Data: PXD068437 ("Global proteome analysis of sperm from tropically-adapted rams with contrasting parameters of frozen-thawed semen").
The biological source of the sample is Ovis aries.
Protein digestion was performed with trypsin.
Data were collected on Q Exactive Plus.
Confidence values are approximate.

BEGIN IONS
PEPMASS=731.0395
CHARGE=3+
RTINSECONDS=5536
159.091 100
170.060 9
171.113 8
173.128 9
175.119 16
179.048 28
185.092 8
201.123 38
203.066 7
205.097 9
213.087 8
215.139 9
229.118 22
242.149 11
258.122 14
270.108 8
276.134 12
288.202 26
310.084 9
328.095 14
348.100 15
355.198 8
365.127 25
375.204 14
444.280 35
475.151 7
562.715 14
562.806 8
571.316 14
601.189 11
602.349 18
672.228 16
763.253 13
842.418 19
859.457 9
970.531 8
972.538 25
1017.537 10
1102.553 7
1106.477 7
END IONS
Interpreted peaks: y4 = 444.280; y6 +GT = 602.349; y8 +QE = 859.457; y9 +L = 972.538; b2 +SD = 203.066; b9 = 1106.477; y8-NH3 = 842.418; immonium W = 159.091
Putative IDs:
- SDVTQFQNWLLQEGTPSIK - very likely, 90%
Chemical formula: C98H151N25O32 | Calculated monoisotopic mass: 2190.0957 Da | Mass error: +0.4 ppm | Share of listed intensity explained: 34% | Bonds covered: 6 of 18 | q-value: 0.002 | Organism: Ovis aries